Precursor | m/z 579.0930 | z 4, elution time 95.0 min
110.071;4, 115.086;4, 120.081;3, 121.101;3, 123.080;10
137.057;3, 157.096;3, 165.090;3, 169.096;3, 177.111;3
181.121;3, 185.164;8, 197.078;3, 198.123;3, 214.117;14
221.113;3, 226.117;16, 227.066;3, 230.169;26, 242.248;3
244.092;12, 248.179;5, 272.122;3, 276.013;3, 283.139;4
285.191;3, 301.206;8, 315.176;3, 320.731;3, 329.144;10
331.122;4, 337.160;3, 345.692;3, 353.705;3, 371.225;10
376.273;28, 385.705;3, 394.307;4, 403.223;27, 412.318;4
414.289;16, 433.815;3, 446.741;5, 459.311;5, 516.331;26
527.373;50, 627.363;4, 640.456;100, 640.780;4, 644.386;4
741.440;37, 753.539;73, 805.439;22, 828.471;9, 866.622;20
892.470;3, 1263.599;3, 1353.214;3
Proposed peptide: (tmt)-ALLLLLVGGVDQSPQGM(ox)K(tmt)
Posterior probability: 0.99
Chemical formula: C98[13C]8H183N23[15N]2O29S | Matched intensity: 83% | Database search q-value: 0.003 | Protein match: DNA replication licensing factor MCM7 (Mcm7, Q61881) | Organism: Mus musculus | Measured neutral mass: 2312.343 Da
Peak annotations:
- 376.273: y1
- 805.439: y5
- 403.223: y5²⁺
- 892.470: y6
- 446.741: y6²⁺
- 301.206: b1
- 414.289: b2
- 527.373: b3
- 640.456: b4
- 753.539: b5
- 866.622: b6
- 459.311: y2-CH4SO
- 516.331: y3-CH4SO
- 644.386: y4-CH4SO
- 741.440: y5-CH4SO
- 371.225: y5-CH4SO²⁺
- 828.471: y6-CH4SO
- 157.096: int. VG
- 198.123: int. PQ-CO
- 214.117: int. VGG
- 226.117: int. PQ
- 244.092: int. DQ
- 272.122: int. GVD
- 283.139: int. PQG
- 329.144: int. GGVD
- 331.122: int. DQS
- 230.169: cleaved tag

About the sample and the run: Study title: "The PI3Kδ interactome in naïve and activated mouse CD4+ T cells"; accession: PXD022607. Origin (species): Mus musculus. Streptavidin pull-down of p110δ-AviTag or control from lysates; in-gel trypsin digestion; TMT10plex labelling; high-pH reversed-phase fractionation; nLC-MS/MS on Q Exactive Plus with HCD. The sample: material: CD4+ T cell blasts; extract: streptavidin affinity purification; mixed: p110δ-AviTag vs control pull-down, unstimulated vs TCR-stimulated. Cleaved with trypsin. Mass spectrometer Q Exactive Plus, fragmentation HCD.